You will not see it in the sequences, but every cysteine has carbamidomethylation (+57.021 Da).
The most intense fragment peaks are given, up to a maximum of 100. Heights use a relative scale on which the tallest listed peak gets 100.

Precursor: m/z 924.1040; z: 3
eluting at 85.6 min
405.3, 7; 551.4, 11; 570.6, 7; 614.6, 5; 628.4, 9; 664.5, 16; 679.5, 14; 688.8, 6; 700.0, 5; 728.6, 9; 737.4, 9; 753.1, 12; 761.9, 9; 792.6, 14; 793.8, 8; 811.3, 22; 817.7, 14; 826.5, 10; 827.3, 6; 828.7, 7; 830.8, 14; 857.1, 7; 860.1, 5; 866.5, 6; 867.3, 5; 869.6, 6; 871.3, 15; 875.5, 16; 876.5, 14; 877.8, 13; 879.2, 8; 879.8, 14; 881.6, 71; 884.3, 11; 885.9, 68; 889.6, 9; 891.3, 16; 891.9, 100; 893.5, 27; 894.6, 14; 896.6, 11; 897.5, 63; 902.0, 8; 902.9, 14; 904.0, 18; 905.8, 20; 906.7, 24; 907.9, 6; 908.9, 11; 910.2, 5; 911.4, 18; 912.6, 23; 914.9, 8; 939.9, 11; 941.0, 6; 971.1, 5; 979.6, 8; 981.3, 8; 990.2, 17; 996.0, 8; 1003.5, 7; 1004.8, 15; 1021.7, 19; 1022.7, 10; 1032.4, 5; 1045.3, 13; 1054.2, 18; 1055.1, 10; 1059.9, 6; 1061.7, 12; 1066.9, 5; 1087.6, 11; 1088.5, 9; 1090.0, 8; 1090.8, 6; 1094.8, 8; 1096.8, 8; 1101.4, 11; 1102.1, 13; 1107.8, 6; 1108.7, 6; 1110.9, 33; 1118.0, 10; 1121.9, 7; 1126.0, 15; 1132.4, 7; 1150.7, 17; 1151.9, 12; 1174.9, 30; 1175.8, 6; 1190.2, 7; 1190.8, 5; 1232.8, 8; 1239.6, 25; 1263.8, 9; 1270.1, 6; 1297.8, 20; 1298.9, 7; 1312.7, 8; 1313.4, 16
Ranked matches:
  KRIEGGSS[Phospho]NVFSMFEQTQIQEFK	0.35
  KRIEGGSSNVFS[Phospho]MFEQTQIQEFK	0.30
  KRIEGGS[Phospho]SNVFSMFEQTQIQEFK	0.30
The doubt is over which residue is modified.
Explained peaks under the best match:
ion	m/z
y3-H2O	405.3
y4	551.4
b11^2	628.4
y5	664.5
b13-H2O^2 or b7	728.6
b13^2	737.4
b14-H3PO4^2	761.9
y6	792.6
b14^2	811.3
b15-H3PO4^2 or b21^3	826.5
b15-H2O^2	866.5
y14^2	881.6
precursor-H3PO4^3	891.9
y7	893.5
y7 13C	894.6
b17^2	990.2
y8	1021.7
y8 13C	1022.7
y18-H3PO4^2 or b18-H2O^2	1045.3
b18^2	1054.2
b19-H3PO4^2	1061.7
b10	1108.7
b19^2	1110.9
y9	1150.7
y9 13C	1151.9
b20^2	1174.9
b21-H3PO4^2	1190.2
b22-H3PO4^2	1263.8
y10	1297.8
y10 13C	1298.9

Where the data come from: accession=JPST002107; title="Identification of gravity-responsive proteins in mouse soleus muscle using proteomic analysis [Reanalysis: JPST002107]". Source organism: Mus musculus. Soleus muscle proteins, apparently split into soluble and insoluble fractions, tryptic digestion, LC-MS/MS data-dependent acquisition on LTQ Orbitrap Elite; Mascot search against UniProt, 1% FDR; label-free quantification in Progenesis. Sample details: strain: C57BL/6J; material: soleus muscle; treatment: hindlimb unloading. Cleaved with trypsin. Source instrument: LTQ Orbitrap Elite. The fragment scans are low resolution (about ±0.5 m/z).